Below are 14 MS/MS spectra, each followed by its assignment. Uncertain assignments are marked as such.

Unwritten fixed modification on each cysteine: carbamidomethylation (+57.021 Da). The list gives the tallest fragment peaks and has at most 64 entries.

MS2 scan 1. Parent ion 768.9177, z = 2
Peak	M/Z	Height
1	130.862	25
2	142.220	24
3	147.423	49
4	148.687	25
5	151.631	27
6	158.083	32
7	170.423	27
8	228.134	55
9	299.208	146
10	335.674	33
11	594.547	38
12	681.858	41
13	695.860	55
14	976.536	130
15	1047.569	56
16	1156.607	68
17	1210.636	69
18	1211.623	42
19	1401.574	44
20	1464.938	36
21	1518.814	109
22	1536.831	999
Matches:
  LGGVYAPRPSTGPHK (prob. 0.90)
Precursor mass error: -0.0 ppm | Share of listed intensity explained: 67% | Bonds covered: 6 of 14
Interpreted peaks:
* 228.134 = b3
* 695.860 = b14^2
* 976.536 = y9
* 1047.569 = y10
* 1156.607 = b12
* 1210.636 = y11
* 1536.831 = prec

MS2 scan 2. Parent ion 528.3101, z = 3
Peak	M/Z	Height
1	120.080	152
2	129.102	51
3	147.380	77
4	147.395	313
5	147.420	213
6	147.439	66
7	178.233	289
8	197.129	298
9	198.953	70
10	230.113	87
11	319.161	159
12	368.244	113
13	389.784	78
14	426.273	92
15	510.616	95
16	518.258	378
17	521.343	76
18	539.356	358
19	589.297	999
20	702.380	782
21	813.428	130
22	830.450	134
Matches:
  QIALLLTQIAAQGDK (prob. 0.99)
Precursor mass error: -0.3 ppm | Share of listed intensity explained: 62% | Bonds covered: 7 of 14
Interpreted peaks:
* 129.102 = y1-18
* 230.113 = internal TQ
* 319.161 = y3
* 426.273 = b4
* 518.258 = y5
* 521.343 = b5-18
* 539.356 = b5
* 589.297 = y6
* 702.380 = y7
* 830.450 = y8

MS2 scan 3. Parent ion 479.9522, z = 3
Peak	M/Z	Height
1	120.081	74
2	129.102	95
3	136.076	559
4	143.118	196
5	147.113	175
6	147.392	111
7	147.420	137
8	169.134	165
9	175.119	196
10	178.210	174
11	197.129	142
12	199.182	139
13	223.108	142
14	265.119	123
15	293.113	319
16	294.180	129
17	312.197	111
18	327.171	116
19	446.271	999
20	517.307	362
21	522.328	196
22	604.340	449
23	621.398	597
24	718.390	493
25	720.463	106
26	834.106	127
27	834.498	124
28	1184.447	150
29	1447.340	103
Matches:
  VPPTIIVNSAGITR (prob. 0.99)
Precursor mass error: -0.2 ppm | Share of listed intensity explained: 58% | Bonds covered: 8 of 13
Interpreted peaks:
* 169.134 = a2
* 175.119 = y1
* 197.129 = b2
* 294.180 = b3
* 446.271 = y4
* 517.307 = y5
* 522.328 = internal PPTII
* 604.340 = y6
* 621.398 = b6
* 718.390 = y7
* 720.463 = b7
* 834.498 = b8

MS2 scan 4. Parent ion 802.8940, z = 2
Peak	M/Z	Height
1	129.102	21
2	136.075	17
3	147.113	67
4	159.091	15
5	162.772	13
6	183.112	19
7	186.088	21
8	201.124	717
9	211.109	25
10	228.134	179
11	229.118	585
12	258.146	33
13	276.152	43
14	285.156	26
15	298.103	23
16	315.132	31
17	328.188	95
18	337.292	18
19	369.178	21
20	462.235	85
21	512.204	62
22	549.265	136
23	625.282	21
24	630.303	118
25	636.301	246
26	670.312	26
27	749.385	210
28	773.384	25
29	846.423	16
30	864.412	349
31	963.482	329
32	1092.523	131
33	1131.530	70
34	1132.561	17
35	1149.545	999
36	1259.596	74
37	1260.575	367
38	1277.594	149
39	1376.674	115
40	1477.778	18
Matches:
  DIVQGEVDLSSWEK (prob. 0.99)
Precursor mass error: +0.3 ppm | Share of listed intensity explained: 95% | Bonds covered: 12 of 13
Interpreted peaks:
* 129.102 = y1-18
* 147.113 = y1
* 159.091 = Imm-W
* 186.088 = internal QG
* 201.124 = a2
* 211.109 = b2-18
* 228.134 = internal VQ
* 229.118 = b2
* 258.146 = y2-18
* 276.152 = y2
* 285.156 = internal VQG
* 315.132 = internal QGE
* 328.188 = b3
* 462.235 = y3
* 549.265 = y4
* 625.282 = b6-17
* 630.303 = y11-18^2
* 636.301 = y5
* 749.385 = y6
* 864.412 = y7
* 963.482 = y8
* 1092.523 = y9
* 1131.530 = y10-18
* 1149.545 = y10
* 1259.596 = y11-18
* 1260.575 = y11-17
* 1277.594 = y11
* 1376.674 = y12

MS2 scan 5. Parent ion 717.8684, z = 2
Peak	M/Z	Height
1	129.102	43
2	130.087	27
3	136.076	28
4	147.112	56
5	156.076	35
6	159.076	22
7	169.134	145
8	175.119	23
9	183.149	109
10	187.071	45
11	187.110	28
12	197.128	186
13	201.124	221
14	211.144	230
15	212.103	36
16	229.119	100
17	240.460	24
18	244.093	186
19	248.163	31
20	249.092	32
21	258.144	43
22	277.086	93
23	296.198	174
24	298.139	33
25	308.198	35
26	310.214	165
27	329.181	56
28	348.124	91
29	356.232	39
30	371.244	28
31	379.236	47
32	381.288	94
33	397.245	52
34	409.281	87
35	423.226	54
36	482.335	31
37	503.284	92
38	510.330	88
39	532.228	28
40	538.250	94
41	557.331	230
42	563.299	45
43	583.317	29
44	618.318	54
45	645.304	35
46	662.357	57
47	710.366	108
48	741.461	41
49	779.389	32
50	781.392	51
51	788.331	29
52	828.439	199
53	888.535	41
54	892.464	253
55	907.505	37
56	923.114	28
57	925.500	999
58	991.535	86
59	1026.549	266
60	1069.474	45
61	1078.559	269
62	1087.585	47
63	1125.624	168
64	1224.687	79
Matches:
  M(+15.99)EAAQFAIPAEIK (prob. 0.90)
Precursor mass error: -0.1 ppm | Share of listed intensity explained: 10% | Bonds covered: 6 of 12
Interpreted peaks:
* 129.102 = y1-18
* 130.087 = y1-17
* 147.112 = y1
* 249.092 = a2
* 277.086 = b2
* 348.124 = b3
* 557.331 = y5
* 741.461 = y7
* 888.535 = y8

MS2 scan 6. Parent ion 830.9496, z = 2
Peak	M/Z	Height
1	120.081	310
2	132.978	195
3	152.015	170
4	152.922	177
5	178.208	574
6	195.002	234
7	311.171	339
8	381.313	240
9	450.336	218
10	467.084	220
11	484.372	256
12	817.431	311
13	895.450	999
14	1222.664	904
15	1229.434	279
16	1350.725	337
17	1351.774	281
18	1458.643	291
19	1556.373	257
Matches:
  NPVQTLIYEDTVIR (prob. 0.60)
Interpreted peaks:
* 311.171 = b3
* 895.450 = y7
* 1222.664 = y10
* 1350.725 = y11

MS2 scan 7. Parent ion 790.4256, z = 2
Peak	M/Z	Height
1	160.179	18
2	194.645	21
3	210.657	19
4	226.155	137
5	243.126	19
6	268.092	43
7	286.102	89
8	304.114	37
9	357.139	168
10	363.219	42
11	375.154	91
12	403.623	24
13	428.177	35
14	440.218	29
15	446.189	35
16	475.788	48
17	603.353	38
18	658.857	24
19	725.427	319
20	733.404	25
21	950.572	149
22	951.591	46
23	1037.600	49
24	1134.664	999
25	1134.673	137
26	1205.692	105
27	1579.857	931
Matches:
  DTSAAPSPKPPIVGSR (prob. 0.90)
Precursor mass error: +0.0 ppm | Share of listed intensity explained: 63% | Bonds covered: 6 of 15
Interpreted peaks:
* 226.155 = internal PK
* 286.102 = b3-18
* 304.114 = b3
* 357.139 = b4-18
* 375.154 = b4
* 428.177 = b5-18
* 446.189 = b5
* 475.788 = y9^2
* 603.353 = y12^2
* 725.427 = y7
* 950.572 = y9
* 1037.600 = y10
* 1134.664 = y11
* 1205.692 = y12

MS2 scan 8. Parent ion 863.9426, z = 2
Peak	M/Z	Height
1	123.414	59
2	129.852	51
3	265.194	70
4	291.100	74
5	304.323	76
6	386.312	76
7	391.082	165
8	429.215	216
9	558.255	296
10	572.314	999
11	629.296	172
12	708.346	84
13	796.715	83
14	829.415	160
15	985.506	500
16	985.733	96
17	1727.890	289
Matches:
  (-17.03)-QGFLEALGVAADPSVNR (prob. 0.90)
Precursor mass error: +1.2 ppm | Share of listed intensity explained: 68% | Bonds covered: 6 of 16
Interpreted peaks:
* 429.215 = b4
* 558.255 = b5
* 572.314 = y5
* 629.296 = b6
* 829.415 = y8
* 985.506 = y10

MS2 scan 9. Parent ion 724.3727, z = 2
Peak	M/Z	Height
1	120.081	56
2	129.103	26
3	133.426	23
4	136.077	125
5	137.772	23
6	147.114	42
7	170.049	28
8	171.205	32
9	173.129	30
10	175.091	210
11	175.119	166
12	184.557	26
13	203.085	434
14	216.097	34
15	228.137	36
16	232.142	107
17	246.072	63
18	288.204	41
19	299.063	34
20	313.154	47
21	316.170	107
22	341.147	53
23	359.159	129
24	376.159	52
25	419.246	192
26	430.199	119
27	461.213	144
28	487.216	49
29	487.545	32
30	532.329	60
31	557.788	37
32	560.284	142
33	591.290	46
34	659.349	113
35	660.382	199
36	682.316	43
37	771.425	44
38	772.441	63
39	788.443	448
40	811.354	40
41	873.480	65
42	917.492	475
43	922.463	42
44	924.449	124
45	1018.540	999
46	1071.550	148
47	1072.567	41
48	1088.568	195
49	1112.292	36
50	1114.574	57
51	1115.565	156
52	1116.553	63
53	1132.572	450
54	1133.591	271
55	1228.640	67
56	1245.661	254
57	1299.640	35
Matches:
  MALNTEQQIMLR (prob. 0.99)
Precursor mass error: -1.0 ppm | Share of listed intensity explained: 65% | Bonds covered: 10 of 11
Interpreted peaks:
* 175.091 = a2
* 175.119 = y1
* 203.085 = b2
* 216.097 = internal NT
* 228.137 = internal LN
* 288.204 = y2
* 316.170 = b3
* 341.147 = internal TEQ-18
* 359.159 = internal TEQ
* 419.246 = y3
* 487.216 = internal TEQQ
* 532.329 = y4
* 557.788 = y9-18^2
* 660.382 = y5
* 771.425 = y6-17
* 788.443 = y6
* 917.492 = y7
* 1018.540 = y8
* 1114.574 = y9-18
* 1115.565 = y9-17
* 1132.572 = y9
* 1228.640 = y10-17
* 1245.661 = y10

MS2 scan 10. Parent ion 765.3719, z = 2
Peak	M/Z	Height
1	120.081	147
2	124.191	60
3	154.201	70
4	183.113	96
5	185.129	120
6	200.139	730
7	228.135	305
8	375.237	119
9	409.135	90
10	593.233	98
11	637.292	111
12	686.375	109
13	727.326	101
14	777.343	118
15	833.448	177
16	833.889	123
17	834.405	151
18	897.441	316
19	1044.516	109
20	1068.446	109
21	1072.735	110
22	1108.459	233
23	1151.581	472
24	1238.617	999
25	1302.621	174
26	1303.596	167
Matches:
  NLSGNFFIM(+15.99)DSLR (prob. 0.90)
Precursor mass error: -3.4 ppm | Share of listed intensity explained: 68% | Bonds covered: 5 of 12
Interpreted peaks:
* 120.081 = Imm-F
* 200.139 = a2
* 228.135 = b2
* 375.237 = y3
* 637.292 = y5
* 833.448 = y7-64
* 897.441 = y7
* 1044.516 = y8
* 1151.581 = y10-64
* 1238.617 = y11-64
* 1302.621 = y11

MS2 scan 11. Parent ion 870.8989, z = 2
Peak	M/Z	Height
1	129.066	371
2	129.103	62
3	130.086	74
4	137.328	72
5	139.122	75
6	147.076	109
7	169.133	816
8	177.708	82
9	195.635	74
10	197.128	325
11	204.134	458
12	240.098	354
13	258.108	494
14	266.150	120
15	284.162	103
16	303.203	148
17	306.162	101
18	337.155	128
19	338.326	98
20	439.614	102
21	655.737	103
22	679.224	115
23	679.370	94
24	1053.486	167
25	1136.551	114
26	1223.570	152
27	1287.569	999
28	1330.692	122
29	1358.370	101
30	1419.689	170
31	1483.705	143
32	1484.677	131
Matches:
  EQPVSFCNM(+15.99)SEIVGK (prob. 0.90)
Precursor mass error: -1.5 ppm | Share of listed intensity explained: 72% | Bonds covered: 5 of 14
Interpreted peaks:
* 129.103 = y1-18
* 130.086 = y1-17
* 169.133 = internal PV-28
* 197.128 = internal PV
* 204.134 = y2
* 240.098 = b2-18
* 258.108 = b2
* 266.150 = internal PVS-18
* 284.162 = internal PVS
* 303.203 = y3
* 337.155 = b3-18
* 1053.486 = y9
* 1223.570 = y11-64
* 1287.569 = y11
* 1419.689 = y13-64
* 1483.705 = y13

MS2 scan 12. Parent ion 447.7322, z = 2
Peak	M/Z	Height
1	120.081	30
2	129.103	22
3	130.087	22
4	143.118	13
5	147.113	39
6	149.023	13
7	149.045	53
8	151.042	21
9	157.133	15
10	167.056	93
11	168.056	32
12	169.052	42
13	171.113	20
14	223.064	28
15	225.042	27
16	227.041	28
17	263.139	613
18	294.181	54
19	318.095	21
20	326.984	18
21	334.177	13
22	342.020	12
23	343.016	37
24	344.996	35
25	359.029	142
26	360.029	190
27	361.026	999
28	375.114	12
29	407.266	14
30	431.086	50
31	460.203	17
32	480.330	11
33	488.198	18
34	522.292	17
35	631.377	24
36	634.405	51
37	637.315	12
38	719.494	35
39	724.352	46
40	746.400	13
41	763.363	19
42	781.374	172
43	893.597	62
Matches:
  LGSDDLFK (prob. 0.90)
Precursor mass error: +0.4 ppm | Share of listed intensity explained: 16% | Bonds covered: 7 of 7
Interpreted peaks:
* 120.081 = Imm-F
* 129.103 = y1-18
* 130.087 = y1-17
* 143.118 = a2
* 147.113 = y1
* 171.113 = b2
* 294.181 = y2
* 407.266 = y3
* 460.203 = a5
* 488.198 = b5
* 522.292 = y4
* 637.315 = y5
* 724.352 = y6
* 763.363 = y7-18
* 781.374 = y7

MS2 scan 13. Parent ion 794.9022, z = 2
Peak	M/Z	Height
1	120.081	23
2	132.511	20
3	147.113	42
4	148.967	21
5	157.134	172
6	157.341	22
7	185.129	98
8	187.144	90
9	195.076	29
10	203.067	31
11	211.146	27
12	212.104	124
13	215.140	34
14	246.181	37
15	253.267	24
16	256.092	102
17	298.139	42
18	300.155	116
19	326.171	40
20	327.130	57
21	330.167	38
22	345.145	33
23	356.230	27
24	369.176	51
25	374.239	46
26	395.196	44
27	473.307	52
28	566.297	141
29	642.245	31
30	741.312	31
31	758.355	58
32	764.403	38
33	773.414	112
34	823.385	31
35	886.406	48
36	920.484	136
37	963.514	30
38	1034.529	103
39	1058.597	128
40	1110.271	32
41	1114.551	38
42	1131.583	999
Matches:
  ALDSAPNFGNEVQVK (prob. 0.99)
Precursor mass error: +0.4 ppm | Share of listed intensity explained: 69% | Bonds covered: 10 of 14
Interpreted peaks:
* 120.081 = Imm-F
* 147.113 = y1
* 157.134 = a2
* 185.129 = b2
* 203.067 = internal DS
* 212.104 = internal PN
* 246.181 = y2
* 300.155 = b3
* 356.230 = y3-18
* 369.176 = b4-18
* 374.239 = y3
* 473.307 = y4
* 566.297 = y10^2
* 773.414 = y7
* 920.484 = y8
* 1034.529 = y9
* 1114.551 = y10-17
* 1131.583 = y10

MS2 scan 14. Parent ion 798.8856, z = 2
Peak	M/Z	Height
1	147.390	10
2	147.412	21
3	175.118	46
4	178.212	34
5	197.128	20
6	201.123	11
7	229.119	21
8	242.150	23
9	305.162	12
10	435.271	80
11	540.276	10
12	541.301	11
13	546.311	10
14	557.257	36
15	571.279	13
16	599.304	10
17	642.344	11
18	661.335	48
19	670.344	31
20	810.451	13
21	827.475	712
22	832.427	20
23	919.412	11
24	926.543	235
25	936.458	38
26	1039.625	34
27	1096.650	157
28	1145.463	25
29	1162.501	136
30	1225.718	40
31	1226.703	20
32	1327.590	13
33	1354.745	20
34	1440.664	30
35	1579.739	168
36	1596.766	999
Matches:
  RLFEDEEQDLFR (prob. 0.90)
Precursor mass error: -0.8 ppm | Share of listed intensity explained: 46% | Bonds covered: 7 of 11
Interpreted peaks:
* 175.118 = y1
* 305.162 = y2-17
* 435.271 = y3
* 546.311 = b4
* 661.335 = b5
* 919.412 = b7
* 936.458 = y7
* 1145.463 = b9-17
* 1162.501 = b9
* 1327.590 = y10
* 1440.664 = y11
* 1596.766 = prec

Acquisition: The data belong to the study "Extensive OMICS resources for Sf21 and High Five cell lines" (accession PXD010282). The study covers Spodoptera frugiperda and Trichoplusia ni. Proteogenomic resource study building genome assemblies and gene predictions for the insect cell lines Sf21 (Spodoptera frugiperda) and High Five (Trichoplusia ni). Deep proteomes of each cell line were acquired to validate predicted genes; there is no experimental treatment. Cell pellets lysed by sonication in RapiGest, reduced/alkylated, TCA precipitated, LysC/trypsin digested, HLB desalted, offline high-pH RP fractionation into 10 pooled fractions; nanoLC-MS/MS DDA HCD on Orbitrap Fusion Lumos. Protease for the digest: trypsin. The peak lists were processed by MaxQuant, which moves fragments of known charge to their 1+ m/z.